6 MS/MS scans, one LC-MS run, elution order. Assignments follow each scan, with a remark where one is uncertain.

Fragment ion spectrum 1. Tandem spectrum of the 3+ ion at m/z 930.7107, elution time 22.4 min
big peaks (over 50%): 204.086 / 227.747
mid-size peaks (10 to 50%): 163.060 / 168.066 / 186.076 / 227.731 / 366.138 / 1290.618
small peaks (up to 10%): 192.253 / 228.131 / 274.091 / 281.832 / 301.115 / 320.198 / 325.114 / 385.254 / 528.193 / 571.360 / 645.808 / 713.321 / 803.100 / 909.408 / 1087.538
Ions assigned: 385.25 [y3], 571.36 [y5], 301.12 [b3], 168.07 [ox HexNAc-2H2O], 186.08 [ox HexNAc-H2O], 204.09 [ox HexNAc], 366.14 [ox HexHexNAc], 528.19 [ox Hex2HexNAc], 645.81 [Y1++], 909.41 [Y4++], 1087.54 [Y0], 1290.62 [Y1]
Proposed sequence: DN(HexNAc2Hex8)ATDSVPLR
Confidence: 90%
Other candidates: none
Intensity explained: 52%
Backbone bonds with an ion: 3 of 9

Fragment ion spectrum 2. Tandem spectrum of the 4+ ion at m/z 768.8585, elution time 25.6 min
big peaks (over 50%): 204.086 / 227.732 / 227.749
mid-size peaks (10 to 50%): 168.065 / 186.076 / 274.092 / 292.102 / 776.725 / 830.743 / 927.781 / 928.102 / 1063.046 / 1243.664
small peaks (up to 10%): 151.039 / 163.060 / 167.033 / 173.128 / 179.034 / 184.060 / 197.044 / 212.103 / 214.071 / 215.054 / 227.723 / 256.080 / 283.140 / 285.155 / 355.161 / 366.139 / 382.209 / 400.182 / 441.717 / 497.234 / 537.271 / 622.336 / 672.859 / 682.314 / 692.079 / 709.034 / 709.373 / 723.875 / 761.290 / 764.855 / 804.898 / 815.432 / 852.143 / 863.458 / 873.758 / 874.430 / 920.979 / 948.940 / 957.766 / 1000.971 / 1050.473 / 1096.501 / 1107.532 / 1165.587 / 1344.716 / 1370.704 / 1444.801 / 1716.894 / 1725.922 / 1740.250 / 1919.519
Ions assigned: -
Proposed sequence: no confident match

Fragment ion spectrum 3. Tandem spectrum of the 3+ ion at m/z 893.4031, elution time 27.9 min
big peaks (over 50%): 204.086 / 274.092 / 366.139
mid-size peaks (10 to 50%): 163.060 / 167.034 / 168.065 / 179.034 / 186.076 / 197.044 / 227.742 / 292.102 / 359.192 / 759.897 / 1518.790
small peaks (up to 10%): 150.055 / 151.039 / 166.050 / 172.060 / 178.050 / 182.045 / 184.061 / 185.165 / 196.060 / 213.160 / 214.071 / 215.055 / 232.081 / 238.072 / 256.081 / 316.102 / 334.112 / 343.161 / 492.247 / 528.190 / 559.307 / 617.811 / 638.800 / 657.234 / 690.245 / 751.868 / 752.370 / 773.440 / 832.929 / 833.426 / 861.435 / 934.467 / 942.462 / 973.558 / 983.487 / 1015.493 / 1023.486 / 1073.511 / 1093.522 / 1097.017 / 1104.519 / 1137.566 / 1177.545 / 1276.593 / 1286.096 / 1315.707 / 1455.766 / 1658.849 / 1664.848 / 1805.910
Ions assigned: 359.19 [y3], 559.31 [y5], 773.44 [y7], 973.56 [y9], 343.16 [b3], 168.07 [ox HexNAc-2H2O], 186.08 [ox HexNAc-H2O], 204.09 [ox HexNAc], 366.14 [ox HexHexNAc], 528.19 [ox Hex2HexNAc], 759.90 [Y1++], 832.93 [Y1+Fuc++], 861.44 [Y2++], 934.47 [Y2+Fuc++], 942.46 [Y3++], 1023.49 [Y4++], 1104.52 [Y5++], 1315.71 [Y0], 1518.79 [Y1], 1664.85 [Y1+Fuc], 833.43 [Y1+Fuc++ iso1]
Proposed sequence: VNETVTITVPDK with an N-glycan of about 1362 Da, composition not settled
Confidence: 90%
Other candidates: none

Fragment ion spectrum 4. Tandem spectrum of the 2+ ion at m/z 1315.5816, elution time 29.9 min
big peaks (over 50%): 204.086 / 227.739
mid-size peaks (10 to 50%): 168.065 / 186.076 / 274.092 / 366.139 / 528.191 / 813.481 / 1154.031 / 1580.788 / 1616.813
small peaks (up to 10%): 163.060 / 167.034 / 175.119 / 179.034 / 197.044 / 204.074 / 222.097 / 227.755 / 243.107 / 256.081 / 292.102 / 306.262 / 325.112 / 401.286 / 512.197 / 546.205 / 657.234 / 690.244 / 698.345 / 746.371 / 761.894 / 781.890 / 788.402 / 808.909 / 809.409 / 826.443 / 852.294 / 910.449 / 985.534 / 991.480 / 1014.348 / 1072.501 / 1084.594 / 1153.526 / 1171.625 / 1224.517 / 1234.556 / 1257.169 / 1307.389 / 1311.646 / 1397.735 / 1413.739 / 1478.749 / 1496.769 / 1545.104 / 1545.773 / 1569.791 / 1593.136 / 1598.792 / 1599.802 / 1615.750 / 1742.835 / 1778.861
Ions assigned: 175.12 [y1], 401.29 [y3], 813.48 [y7], 985.53 [y9], 1084.59 [y10], 1171.63 [y11], 243.11 [b2], 168.07 [ox HexNAc-2H2O], 186.08 [ox HexNAc-H2O], 204.09 [ox HexNAc], 366.14 [ox HexHexNAc], 528.19 [ox Hex2HexNAc], 808.91 [Y1++], 910.45 [Y2++], 991.48 [Y3++], 1072.50 [Y4++], 1153.53 [Y5++], 1413.74 [Y0], 1616.81 [Y1], 809.41 [Y1++ iso1], 1154.03 [Y5++ iso1]
Proposed sequence: NQSVGDPTVDLIR with an N-glycan of about 1216 Da, composition not settled
Confidence: 90%
Other candidates: none

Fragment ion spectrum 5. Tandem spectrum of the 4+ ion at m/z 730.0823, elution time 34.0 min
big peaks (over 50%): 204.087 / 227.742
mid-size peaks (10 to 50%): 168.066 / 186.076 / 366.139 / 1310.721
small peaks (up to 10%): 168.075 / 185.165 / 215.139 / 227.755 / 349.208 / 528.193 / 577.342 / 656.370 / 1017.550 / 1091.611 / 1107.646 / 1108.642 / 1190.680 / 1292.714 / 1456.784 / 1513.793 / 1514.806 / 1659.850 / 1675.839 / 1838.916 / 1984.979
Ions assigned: -
Proposed sequence: not identified

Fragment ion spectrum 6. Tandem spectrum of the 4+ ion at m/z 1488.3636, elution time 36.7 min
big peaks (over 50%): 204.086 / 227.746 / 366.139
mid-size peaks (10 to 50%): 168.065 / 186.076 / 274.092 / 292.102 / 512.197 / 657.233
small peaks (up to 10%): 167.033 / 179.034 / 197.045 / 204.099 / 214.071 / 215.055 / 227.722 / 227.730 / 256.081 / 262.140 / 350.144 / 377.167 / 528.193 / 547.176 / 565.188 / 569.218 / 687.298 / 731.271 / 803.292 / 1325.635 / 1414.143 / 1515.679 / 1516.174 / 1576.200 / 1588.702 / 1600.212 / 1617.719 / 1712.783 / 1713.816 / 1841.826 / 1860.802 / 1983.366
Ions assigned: 262.14 [y2], 377.17 [y3], 687.30 [y5], 1325.64 [y11], 1712.78 [y14], 168.07 [ox HexNAc-2H2O], 186.08 [ox HexNAc-H2O], 204.09 [ox HexNAc], 274.09 [ox NeuAc-H2O], 292.10 [ox NeuAc], 366.14 [ox HexHexNAc], 512.20 [ox HexHexNAcFuc], 528.19 [ox Hex2HexNAc], 657.23 [ox HexHexNAcNeuAc], 1414.14 [Y0++], 1515.68 [Y1++], 1588.70 [Y1+Fuc++], 1516.17 [Y1++ iso1]
Proposed sequence: VDQNDN(HexNAc7Hex6Fuc1NeuAc2)TSLQWSNPAQQTLYFDDK picked at isotope +1
Confidence: 90%
Other candidates: none
Intensity explained: 76%
Backbone bonds with an ion: 5 of 23

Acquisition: The enzyme used for digestion was trypsin. Acquired with HCD fragmentation.